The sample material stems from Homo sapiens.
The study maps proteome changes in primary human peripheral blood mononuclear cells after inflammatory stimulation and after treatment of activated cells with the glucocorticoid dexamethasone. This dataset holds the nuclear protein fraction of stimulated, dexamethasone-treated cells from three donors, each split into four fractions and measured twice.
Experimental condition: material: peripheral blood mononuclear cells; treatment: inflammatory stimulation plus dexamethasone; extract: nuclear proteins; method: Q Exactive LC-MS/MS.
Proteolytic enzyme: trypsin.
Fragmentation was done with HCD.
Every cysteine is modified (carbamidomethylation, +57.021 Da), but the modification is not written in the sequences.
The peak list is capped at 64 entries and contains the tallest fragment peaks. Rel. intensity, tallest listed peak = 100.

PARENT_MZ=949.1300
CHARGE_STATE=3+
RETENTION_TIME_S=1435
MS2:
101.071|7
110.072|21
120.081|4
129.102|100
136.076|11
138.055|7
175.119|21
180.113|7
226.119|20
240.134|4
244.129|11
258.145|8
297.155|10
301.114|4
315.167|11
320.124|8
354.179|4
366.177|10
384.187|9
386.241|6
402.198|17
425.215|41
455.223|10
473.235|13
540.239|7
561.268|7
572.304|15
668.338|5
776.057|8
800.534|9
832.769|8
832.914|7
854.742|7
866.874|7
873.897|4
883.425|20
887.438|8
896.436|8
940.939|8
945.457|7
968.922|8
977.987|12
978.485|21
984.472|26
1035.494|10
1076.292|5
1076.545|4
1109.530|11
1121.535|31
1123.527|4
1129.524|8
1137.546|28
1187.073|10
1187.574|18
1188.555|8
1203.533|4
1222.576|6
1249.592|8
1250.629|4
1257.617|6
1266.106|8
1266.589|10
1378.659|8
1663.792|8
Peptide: ADKSAVGFDYKGEVEKHTSQKDYSR, near certain, 99%
Mods: none; Theoretical neutral mass: 2844.3678 Da; Error: +0.1 ppm; Bonds covered: 16 of 24; Taxon: Homo sapiens; Residues the ladder does not order: A1-K3, G7-F8, G12-V14, E15-K16, S19-Q20, Y23-S24
Assigned peaks:
- 101.071: imm Q
- 110.072: imm H
- 120.081: imm F
- 136.076: imm Y
- 175.119: y1
- 240.134: int EK-H2O
- 244.129: int DK
- 258.145: int EK
- 297.155: b3-H2O
- 315.167: b3
- 320.124: int GFD
- 384.187: b4-H2O
- 386.241: int KSAV
- 402.198: b4
- 425.215: y3
- 455.223: b5-H2O
- 473.235: b5
- 540.239: y4
- 561.268: y9++
- 572.304: b6
- 668.338: y5
- 883.425: y7
- 887.438: y15-H2O++
- 896.436: y15++
- 977.987: y16++
- 978.485: y16++ isotope
- 984.472: y8
- 1035.494: y17++
- 1121.535: y9
- 1137.546: y19++
- 1187.073: y20++
- 1187.574: y20++ isotope
- 1222.576: y21++
- 1257.617: y22-NH3++
- 1266.106: y22++
- 1378.659: y11
- 1663.792: y14